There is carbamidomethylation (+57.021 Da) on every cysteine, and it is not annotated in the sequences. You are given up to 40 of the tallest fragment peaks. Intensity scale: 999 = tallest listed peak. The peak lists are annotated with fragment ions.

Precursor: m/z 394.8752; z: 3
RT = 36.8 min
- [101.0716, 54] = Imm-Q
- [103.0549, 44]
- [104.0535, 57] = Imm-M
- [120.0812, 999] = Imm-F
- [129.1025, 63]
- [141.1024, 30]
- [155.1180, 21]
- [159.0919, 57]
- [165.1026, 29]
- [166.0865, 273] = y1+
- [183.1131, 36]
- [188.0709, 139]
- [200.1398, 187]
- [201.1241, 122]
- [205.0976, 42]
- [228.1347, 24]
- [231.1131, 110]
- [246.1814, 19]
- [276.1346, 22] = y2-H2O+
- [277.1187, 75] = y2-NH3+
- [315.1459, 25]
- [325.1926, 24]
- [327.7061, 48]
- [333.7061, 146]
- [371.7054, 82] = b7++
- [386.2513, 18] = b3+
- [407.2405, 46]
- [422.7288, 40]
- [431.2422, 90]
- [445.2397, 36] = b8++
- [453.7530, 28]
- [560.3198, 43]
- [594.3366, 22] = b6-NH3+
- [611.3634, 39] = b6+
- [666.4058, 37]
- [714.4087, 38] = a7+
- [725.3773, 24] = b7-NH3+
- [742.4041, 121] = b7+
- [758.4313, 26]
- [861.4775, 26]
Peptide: KTRPAGMFQF, 0.99
Calculated mass: 1181.6015 Da; Precursor mass error: +1.9 ppm; Matched intensity: 55%; Backbone bonds with an ion: 5 of 9; Precursor neutral mass: 1181.604 Da; Stretches of unproven order: K1-R3, P4-G6

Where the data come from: The sample comes from Macrostomum lignano. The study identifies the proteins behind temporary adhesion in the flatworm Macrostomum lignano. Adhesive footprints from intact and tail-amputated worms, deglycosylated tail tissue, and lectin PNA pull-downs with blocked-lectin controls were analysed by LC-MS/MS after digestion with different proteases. Experimental condition: strain: DV1; material: tail tissue; extract: deglycosylated. Digestion enzyme: Lys-N. Fragmentation: HCD; instrument: Q Exactive.